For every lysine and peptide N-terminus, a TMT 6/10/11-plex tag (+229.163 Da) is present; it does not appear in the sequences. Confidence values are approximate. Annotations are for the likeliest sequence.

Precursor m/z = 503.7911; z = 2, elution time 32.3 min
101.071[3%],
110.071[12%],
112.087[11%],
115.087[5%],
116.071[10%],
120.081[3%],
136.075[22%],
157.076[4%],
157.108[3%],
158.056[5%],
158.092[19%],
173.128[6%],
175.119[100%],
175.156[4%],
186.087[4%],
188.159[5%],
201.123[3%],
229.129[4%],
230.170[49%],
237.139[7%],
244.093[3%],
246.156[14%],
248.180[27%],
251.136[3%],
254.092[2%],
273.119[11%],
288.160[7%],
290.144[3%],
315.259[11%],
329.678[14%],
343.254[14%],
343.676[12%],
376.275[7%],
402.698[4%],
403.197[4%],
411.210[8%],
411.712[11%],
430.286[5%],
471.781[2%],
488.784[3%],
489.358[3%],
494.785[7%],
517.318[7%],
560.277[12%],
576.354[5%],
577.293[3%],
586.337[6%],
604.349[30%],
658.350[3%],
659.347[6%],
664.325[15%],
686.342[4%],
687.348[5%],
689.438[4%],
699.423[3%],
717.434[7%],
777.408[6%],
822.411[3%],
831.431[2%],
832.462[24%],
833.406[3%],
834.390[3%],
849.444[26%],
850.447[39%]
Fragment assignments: 175.119 y1; 290.144 y2; 577.293 y5; 664.325 y6; 343.254 b1; 430.286 b2; 517.318 b3; 604.349 b4; 717.434 b5; 832.462 b6; 157.108 y1-H2O; 158.092 y1-NH3; 273.119 y2-NH3; 586.337 b4-H2O; 699.423 b5-H2O; 315.259 a1; 576.354 a4; 689.438 a5; 494.785 precursor-H2O^2; 173.128 SI-CO internal; 201.123 SI internal; 112.087 imm R-NH3; 230.170 tag ion
Sequence: ISSSIDR
Reliability: 99%
Also possible: none found
Mods: only the fixed ones
Mass error: +1.9 ppm
Share of listed intensity explained: 52%
Bond coverage: 6 of 6
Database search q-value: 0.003
Source protein: Myosin PfM-C (Q9U3U8)
Protein's organism: Plasmodium falciparum
Neutral mass: 1005.568 Da
Termini: one end was not made by the enzyme
Stretches of unproven order: none

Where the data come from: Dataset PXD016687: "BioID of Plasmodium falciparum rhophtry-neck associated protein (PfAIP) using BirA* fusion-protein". The sample was prepared from Plasmodium falciparum. Conditions of this sample: material: schizont-infected erythrocytes; genotype: PfAIP-2xFKBP-GFP with mCherry-FRB-BirA* ligase; extract: streptavidin enrichment of biotinylated proteins; method: TMT labelling, nanoLC-MS/MS Q Exactive Plus, positive DDA; mixed samples: rapalog-treated and untreated. Enzyme: trypsin.